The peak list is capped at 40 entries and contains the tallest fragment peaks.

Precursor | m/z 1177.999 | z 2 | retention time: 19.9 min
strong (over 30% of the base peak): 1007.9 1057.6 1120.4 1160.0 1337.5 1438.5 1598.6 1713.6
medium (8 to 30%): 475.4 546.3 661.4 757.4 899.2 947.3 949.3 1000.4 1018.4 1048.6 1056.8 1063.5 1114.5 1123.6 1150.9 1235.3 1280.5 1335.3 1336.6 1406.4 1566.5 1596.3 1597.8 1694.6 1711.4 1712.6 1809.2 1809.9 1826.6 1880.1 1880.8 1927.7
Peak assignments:
475.4  y4
546.3  y5 +A
661.4  y6 +D
949.3  y8 +C(cam)Q
1063.5  y9 +N
1120.4  y10 +G
1280.5  y11 +C(cam)
1337.5  y12 +G
1438.5  y13 +T
1598.6  y14 +C(cam)
1713.6  y15 +D
1826.6  y16 +L
1927.7  y17 +T
1007.9  y18^2 +S
757.4  b7
1018.4  b9 +C(cam)T
1235.3  b11 +GC(cam)
1406.4  b13 +GN
1566.5  b14 +C(cam)
1694.6  b15 +Q
1809.9  b16 +D
1880.8  b17 +A
1048.6  y19-18^2
1000.4  b9-18
1057.6  y19^2 or b10-18
Possible sequences:
1) IQVSTLDC(cam)TGC(cam)GNC(cam)QDAC(cam)PAK (very strong)
Chemical formula: C91H151N29O36S4; Explained intensity: 76%; From protein: Pyruvate:ferredoxin oxidoreductase (nifJ, A0A1F2PLS7); Residues: 738-758; Neutral mass: 2353.983 Da

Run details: The study covers Acetobacterium wieringae and Anaerotignum neopropionicum DSM 3847. Conditions of this sample: strain: Acetobacterium wieringae strain JM + Anaerotignum neopropionicum DSM 3847; material: cell pellet; treatment: carbon monoxide with 20 mM acetate; medium: basal medium with 1 mM formate, 0.1 g/L yeast extract, 20 mM acetate, CO/N2/CO2 (50:30:20) headspace; time: day 4; extract: SDS lysate, in-gel trypsin digest; fraction: gel slice 1. The sample was digested using trypsin. MS/MS on LTQ Orbitrap, fragmentation by CID. Fragment masses are of low resolution, good to about 0.5 m/z.